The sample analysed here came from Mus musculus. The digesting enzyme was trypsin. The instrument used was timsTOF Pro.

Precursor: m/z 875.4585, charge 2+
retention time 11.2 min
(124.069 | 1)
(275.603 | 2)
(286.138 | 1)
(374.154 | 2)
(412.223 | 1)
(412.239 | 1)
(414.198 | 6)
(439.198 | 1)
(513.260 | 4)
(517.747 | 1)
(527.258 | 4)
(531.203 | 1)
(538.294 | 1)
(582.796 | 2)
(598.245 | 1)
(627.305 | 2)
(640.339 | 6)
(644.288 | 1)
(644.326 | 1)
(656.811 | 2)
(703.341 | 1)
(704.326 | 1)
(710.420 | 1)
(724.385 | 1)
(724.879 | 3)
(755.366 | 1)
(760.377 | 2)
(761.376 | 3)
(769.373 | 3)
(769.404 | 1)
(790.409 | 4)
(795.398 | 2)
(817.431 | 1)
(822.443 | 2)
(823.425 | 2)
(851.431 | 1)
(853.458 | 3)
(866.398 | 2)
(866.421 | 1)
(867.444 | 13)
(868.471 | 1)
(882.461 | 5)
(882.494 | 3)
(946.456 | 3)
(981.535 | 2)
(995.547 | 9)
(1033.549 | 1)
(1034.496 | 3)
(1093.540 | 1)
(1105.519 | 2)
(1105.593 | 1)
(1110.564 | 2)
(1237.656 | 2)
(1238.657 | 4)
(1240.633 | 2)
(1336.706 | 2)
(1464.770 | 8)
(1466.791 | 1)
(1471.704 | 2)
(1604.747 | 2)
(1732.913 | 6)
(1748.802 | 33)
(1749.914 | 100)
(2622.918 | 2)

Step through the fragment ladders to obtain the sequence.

The precursor m/z of 875.4585 at charge 2+ translates to a neutral mass of 1748.902 Da.

y fragments, read from the C-terminus, starting with one water and one proton (19.018):
y? 412.223: +393.205 = a stretch that the mass alone does not identify
y? 527.258: +115.035 = D
y? 640.339: +113.081 = L/I
y? 769.373: +129.034 = E
y? 882.461: +113.088 = L/I
y? 995.547: +113.086 = L/I
y? 1237.656: +242.109 = a gap, perhaps E + L/I, or N + Q
y? 1336.706: +99.050 = V
y? 1464.770: +128.064 = Q
Beyond the last y ion, up to the whole peptide (MH+): 285.14 = a gap, perhaps E + R, or V + W

b ions in order from the N-terminus, measured from a proton (1.007):
b2 286.138: +285.131 = a gap, perhaps E + R, or V + W
b3 414.198: +128.060 = Q
b4 513.260: +99.062 = V
b5 627.305: +114.045 = N
b6 755.366: +128.061 = Q
b8 981.535: +226.169 = maybe L/I + L/I
b9 1110.564: +129.029 = E

What the steps support is [285.131]QVNQLLELD[393.205]; they leave the rest open. L stands for leucine or isoleucine, which have the same mass.

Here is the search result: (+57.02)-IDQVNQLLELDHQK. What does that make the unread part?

(+57.02)-ID weighs 285.132, for the gap of 285.131.
HQK weighs 393.212, for the gap of 393.205.
Calculated mass 1748.906 Da; observed 1748.902 Da.

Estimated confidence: very likely
Ion assignments: 412.223 y(3), 527.258 y(4), 640.339 y(5), 769.373 y(6), 882.461 y(7), 995.547 y(8), 1237.656 y(10), 1336.706 y(11), 1464.770 y(12), 790.409 y(13)++, 286.138 b(2), 414.198 b(3), 513.260 b(4), 627.305 b(5), 755.366 b(6), 981.535 b(8), 1110.564 b(9), 1105.593 y(9)-H2O, 724.385 y(12)-NH3++, 851.431 b(7)-NH3, 1093.540 b(9)-NH3, 1749.914 parent